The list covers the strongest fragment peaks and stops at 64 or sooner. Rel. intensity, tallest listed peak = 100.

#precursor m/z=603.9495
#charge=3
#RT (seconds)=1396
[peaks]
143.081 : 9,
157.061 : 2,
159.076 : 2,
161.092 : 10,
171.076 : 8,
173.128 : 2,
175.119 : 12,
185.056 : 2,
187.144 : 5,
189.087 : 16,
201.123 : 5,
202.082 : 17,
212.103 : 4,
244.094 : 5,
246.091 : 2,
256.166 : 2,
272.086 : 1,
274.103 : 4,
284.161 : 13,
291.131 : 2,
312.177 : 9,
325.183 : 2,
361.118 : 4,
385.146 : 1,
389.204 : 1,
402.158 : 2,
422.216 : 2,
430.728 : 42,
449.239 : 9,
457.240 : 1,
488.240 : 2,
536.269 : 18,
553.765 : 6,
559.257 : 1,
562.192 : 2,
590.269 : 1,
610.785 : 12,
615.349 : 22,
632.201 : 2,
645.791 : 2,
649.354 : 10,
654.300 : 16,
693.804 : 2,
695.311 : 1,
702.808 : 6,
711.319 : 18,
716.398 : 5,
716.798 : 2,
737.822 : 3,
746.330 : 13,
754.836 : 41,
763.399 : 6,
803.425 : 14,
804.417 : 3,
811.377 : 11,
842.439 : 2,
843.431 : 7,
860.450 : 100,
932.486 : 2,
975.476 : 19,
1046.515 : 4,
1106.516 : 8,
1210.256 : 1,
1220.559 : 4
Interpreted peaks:
175.119	y(1) +R
312.177	y(2) +H
449.239	y(3) +H
536.269	y(4) +S
649.354	y(5) +L
325.183	y(5)(2+)
763.399	y(6) +N
860.450	y(7) +P
430.728	y(7)(2+)
975.476	y(8) +D
488.240	y(8)(2+)
1106.516	y(9) +M
553.765	y(9)(2+)
1220.559	y(10) +N
610.785	y(10)(2+)
654.300	y(11)(2+) +S
711.319	y(12)(2+) +N
754.836	y(13)(2+) +S
811.377	y(14)(2+) +L
189.087	b(2) +ST
389.204	b(4) +LS
842.439	y(7)-H2O
422.216	y(7)-NH3(2+)
645.791	y(11)-NH3(2+)
702.808	y(12)-NH3(2+)
746.330	y(13)-NH3(2+)
171.076	b(2)-H2O
284.161	b(3)-H2O
161.092	a(2)
173.128	internal LS-CO
201.123	internal LS
202.082	internal SN
212.103	internal PN
246.091	internal NM
361.118	internal NMD
Rank 1: STLSNSNMDPNLSHHR
Assignment confidence: 99%
Next best: none in contention
Mods: none
Error: +2.4 ppm
Share of listed intensity explained: 81%
Neutral mass: 1808.827 Da
Termini: one end was not made by the enzyme

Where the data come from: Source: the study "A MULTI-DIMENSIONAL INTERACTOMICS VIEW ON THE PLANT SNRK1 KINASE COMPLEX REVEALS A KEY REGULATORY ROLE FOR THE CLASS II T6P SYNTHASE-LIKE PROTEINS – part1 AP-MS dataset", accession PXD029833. Taxonomy: Arabidopsis thaliana. The proteins underwent trypsin digestion.